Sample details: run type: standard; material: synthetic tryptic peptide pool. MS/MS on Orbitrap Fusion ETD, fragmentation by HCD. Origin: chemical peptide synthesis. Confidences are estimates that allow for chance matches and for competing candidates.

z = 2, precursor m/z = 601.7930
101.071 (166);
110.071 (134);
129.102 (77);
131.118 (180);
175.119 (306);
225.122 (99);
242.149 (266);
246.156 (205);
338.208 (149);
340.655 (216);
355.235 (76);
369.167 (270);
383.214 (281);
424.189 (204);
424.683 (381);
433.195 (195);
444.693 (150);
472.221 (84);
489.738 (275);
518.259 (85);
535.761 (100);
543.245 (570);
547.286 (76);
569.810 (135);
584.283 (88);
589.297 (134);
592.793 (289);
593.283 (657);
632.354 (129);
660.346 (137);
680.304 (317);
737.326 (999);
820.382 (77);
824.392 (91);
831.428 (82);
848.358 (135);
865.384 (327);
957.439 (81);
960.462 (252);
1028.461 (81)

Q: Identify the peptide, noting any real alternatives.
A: (pyro)-QLLQGHC(cam)HAR (99%)

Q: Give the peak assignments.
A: 175.119: y1, 246.156: y2, 383.214: y3, 543.245: y4, 680.304: y5, 340.655: y5 2+, 737.326: y6, 369.167: y6 2+, 865.384: y7, 433.195: y7 2+, 489.738: y8 2+, 225.122: b2, 338.208: b3, 660.346: b6, 820.382: b7, 957.439: b8, 848.358: y7-NH3, 424.683: y7-NH3 2+, 632.354: a6, 592.793: precursor-H2O 2+, 593.283: precursor-NH3 2+, 242.149: internal LQ, 355.235: internal LLQ, 101.071: imm(Q), 110.071: imm(H)

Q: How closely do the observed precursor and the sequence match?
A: Compared with the calculated m/z (601.7960), the error amounts to -5.0 ppm.

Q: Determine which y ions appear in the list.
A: y1, y2, y3, y4, y5, y6, y7 and y8.

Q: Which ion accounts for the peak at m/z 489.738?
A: That's y8 2+ at m/z 489.738, in other words the last 8 residues (LQGHCHAR), charge 2+.

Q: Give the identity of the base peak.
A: m/z 737.326 is labelled y6, which refers to the last 6 residues (GHCHAR), charge 1+.